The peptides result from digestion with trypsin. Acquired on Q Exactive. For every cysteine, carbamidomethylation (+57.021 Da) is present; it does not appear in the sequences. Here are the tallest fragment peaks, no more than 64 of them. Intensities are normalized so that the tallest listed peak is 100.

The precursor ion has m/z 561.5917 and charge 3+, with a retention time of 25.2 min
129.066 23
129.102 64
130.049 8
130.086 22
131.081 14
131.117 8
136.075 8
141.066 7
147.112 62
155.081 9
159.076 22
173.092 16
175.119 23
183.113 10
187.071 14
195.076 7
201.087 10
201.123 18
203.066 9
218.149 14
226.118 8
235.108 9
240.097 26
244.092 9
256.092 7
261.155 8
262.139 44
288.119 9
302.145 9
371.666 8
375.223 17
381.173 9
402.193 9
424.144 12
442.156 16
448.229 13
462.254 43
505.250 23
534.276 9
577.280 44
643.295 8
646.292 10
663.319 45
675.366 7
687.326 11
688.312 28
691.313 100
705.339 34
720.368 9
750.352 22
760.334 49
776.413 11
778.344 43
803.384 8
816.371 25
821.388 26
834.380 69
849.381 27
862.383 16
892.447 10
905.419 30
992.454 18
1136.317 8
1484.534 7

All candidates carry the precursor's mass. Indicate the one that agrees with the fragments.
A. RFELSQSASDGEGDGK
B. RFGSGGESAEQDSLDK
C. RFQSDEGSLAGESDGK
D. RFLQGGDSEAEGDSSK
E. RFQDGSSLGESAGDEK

B, that is, RFGSGGESAEQDSLDK. Series b and y, matched ions: 1 for A, 14 for B, 1 for C, 1 for D and 5 for E.

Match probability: 99%
Ions assigned: 129.102 y1-H2O | 130.086 y1-NH3 | 131.081 internal SA-CO | 141.066 internal SA-H2O | 147.112 y1 | 159.076 internal SA | 173.092 internal AE-CO | 183.113 internal SL-H2O | 187.071 internal GE | 201.087 internal AE | 201.123 internal SL | 203.066 internal DS | 244.092 internal QD | 262.139 y2 | 288.119 internal ESA | 375.223 y3 | 448.229 b4 | 462.254 y4 | 505.250 b5 | 577.280 y5 | 663.319 a7 | 687.326 y6-H2O | 688.312 y6-NH3 | 691.313 b7 | 705.339 y6 | 750.352 a8 | 760.334 b8-H2O | 778.344 b8 | 816.371 y7-H2O | 821.388 a9 | 834.380 y7 | 849.381 b9 | 905.419 y8 | 992.454 y9